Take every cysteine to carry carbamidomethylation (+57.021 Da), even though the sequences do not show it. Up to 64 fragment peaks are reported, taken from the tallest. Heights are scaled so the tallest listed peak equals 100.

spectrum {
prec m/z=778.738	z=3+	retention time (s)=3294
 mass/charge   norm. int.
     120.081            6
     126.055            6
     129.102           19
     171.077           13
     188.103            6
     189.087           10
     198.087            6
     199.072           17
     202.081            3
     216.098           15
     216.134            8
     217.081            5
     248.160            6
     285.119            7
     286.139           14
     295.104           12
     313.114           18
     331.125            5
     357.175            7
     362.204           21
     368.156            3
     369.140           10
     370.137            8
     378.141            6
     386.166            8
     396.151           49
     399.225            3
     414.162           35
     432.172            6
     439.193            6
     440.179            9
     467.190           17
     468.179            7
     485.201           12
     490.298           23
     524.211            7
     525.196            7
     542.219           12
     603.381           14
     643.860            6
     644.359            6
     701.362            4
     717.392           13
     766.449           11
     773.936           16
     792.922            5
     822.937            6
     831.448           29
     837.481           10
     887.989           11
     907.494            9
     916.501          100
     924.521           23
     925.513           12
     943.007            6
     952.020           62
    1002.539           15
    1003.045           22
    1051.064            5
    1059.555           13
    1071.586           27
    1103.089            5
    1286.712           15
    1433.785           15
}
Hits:
* ESNTAGIDIFSKFSAYIKNTK, 99%
PTMs: none; Formula: C105H164N26O34; Calculated monoisotopic mass: 2333.1903 Da; Explained intensity: 78%; Backbone bonds with an ion: 18 of 20; Measured neutral mass: 2333.192 Da; Residues the ladder does not order: S11-K12, T20-K21
Peak identities:
imm. F 120.081
y1-H2O 129.102
internal NT-CO 188.103
a2 189.087
internal NT-H2O 198.087
b2-H2O 199.072
internal SN 202.081
internal NT 216.098
internal SK 216.134
b2 217.081
y2 248.160
internal GID 286.139
b3-H2O 313.114
b3 331.125
internal AGID 357.175
y3 362.204
internal GIDI 399.225
b4-H2O 414.162
b4 432.172
b5-H2O 485.201
y4 490.298
b6-H2O 542.219
y5 603.381
y11++ 643.860
y11++ isotope 644.359
y12++ 717.392
y6 766.449
y13++ 773.936
y14-NH3++ 822.937
y14++ 831.448
y7 837.481
y15++ 887.989
y8-NH3 907.494
y16++ 916.501
y8 924.521
y17-H2O++ 943.007
y17++ 952.020
y18++ 1002.539
y18++ isotope 1003.045
y19-NH3++ 1051.064
y19++ 1059.555
y9 1071.586
y20++ 1103.089
y11 1286.712
y12 1433.785

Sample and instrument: In terms of species, the sample is from Homo sapiens. The peptides come from proteins digested with trypsin. Fragmentation was carried out by HCD.